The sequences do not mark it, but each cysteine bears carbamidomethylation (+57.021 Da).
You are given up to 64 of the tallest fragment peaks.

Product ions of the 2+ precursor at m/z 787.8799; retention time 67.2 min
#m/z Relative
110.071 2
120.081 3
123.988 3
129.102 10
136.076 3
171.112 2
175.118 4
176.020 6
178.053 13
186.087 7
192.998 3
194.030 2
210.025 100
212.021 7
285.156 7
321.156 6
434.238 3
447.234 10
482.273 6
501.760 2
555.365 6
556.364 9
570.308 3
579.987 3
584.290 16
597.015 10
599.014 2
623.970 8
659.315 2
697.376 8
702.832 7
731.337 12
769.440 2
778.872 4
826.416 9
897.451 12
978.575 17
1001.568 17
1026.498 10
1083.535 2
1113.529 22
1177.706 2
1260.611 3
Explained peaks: 175.118 -> y1 +R, 447.234 -> y4 +GNT, 584.290 -> y5 +H, 697.376 -> y6 +L, 826.416 -> y7 +E, 897.451 -> y8 +A, 1026.498 -> y9 +E, 1113.529 -> y10 +S, 1260.611 -> y11 +F, 659.315 -> y12++ +G, 702.832 -> y13++ +S, 731.337 -> y14++ +G, 171.112 -> b2 +IG, 778.872 -> precursor-H2O++, 110.071 -> immonium H, 120.081 -> immonium F
Peptide matches:
* IGSGFSEAELHGNTR: 0.99
Bond coverage: 12 of 14
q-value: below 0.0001
Protein match: Methyl-accepting chemotaxis protein PctB (pctB, Q9HW91)
Measured neutral mass: 1573.745 Da

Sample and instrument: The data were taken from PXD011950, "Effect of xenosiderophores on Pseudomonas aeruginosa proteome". Sample species: Pseudomonas aeruginosa PAO1. Conditions of this sample: strain: PAO1; material: cell lysate; medium: iron-starvation medium. Protein cleavage by trypsin. These spectra were measured on Q Exactive.